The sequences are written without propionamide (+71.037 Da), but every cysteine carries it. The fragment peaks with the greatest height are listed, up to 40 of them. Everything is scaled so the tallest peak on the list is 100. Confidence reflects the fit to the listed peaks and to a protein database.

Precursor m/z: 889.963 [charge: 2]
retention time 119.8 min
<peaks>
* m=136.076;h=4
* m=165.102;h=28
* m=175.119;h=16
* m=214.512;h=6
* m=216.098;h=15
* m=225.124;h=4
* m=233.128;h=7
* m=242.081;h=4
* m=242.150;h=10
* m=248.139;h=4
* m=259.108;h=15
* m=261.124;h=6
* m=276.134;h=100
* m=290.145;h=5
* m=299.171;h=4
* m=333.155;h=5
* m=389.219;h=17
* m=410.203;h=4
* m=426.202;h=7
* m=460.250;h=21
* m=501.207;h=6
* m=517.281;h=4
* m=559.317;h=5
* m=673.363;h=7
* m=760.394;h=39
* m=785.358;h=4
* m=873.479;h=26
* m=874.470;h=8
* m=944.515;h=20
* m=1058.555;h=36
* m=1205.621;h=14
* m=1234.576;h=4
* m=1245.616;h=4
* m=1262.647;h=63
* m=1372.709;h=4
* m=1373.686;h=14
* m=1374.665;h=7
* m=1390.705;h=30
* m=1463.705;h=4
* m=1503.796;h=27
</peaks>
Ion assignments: 175.119 y1 +R; 290.145 y2 +D; 460.250 y4 +GL; 559.317 y5 +V; 673.363 y6 +N; 760.394 y7 +S; 873.479 y8 +I; 944.515 y9 +A; 1058.555 y10 +N; 1205.621 y11 +F; 1262.647 y12 +G; 1390.705 y13 +Q; 1503.796 y14 +I; 276.134 b2 +FQ; 389.219 b3 +I; 517.281 b4 +Q; 1245.616 y12-NH3; 1372.709 y13-H2O; 1373.686 y13-NH3; 259.108 b2-NH3; 248.139 a2; 242.150 internal QI; 299.171 internal IQG; 333.155 internal QGF
First choice: FQIQGFNAISNVGLDR [very strong, 99%]
Share of listed intensity explained: 80%
Bond coverage: 13 of 15
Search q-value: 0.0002
Neutral mass: 1777.911 Da
Residues whose order the peaks leave open: F1-Q2, G13-L14

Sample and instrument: Conditions of this sample: method: Q Exactive HF. enzyme=trypsin. Spectra were acquired by HCD fragmentation.